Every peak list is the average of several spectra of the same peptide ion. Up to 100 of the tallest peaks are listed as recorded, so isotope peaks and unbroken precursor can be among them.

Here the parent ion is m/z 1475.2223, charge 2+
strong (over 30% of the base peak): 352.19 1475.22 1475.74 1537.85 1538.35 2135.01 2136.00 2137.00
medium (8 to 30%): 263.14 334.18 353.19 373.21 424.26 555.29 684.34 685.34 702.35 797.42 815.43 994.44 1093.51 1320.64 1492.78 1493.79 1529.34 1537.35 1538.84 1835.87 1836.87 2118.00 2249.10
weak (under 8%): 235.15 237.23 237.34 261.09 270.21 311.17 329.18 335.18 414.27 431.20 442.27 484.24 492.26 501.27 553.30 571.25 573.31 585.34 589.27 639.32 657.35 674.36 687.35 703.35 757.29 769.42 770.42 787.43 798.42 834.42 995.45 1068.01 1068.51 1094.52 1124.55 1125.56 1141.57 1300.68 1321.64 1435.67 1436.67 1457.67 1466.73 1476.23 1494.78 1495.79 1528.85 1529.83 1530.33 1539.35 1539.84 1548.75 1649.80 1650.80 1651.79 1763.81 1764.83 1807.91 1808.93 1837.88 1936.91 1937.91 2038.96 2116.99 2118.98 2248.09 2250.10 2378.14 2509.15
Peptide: GTIGLMEIPTTGETLDNIVC[+57.0215]FWQPEK 99%
PTMs: carbamidomethylation on C20; Formula: C131H205N31O42S2; Monoisotopic mass: 2948.4300 Da; Cleavages seen: 17 of 25; Order not fixed by the main ion series: G1-G4, P9-T10, G12-E13, N17-I18, P24-K26
Annotated peaks:
261.09,int(ME)
311.17,b4-H2O
329.18,b4
373.21,y3
414.27,a5
424.26,b5-H2O
431.20,int(GLME)
442.27,b5
484.24,y4-NH3
501.27,y4
555.29,b6-H2O
573.31,b6
674.36,a7
684.34,b7-H2O
685.34,b7-H2O iso1
687.35,y5
702.35,b7
703.35,b7 iso1
787.43,a8
797.42,b8-H2O
798.42,b8-H2O iso1
815.43,b8
834.42,y6
994.44,y7
995.45,y7 iso1
1068.01,y18++
1068.51,y18++ iso1
1093.51,y8
1094.52,y8 iso1
1124.55,y19++
1320.64,y10
1321.64,y10 iso1
1435.67,y11
1436.67,y11 iso1
1475.22,precursor++
1475.74,precursor++ iso1
1476.23,precursor++ iso2
1548.75,y12
1649.80,y13
1650.80,y13 iso1
1651.79,y13 iso2
1835.87,y15
1836.87,y15 iso1
1837.88,y15 iso2
1936.91,y16
1937.91,y16 iso1
2116.99,y18-H2O
2118.00,y18-NH3
2118.98,y18-NH3 iso1
2135.01,y18
2136.00,y18 iso1
2137.00,y18 iso2
2248.09,y19
2249.10,y19 iso1
2250.10,y19 iso2

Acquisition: Source organism: Escherichia coli. Fragmentation mode: HCD.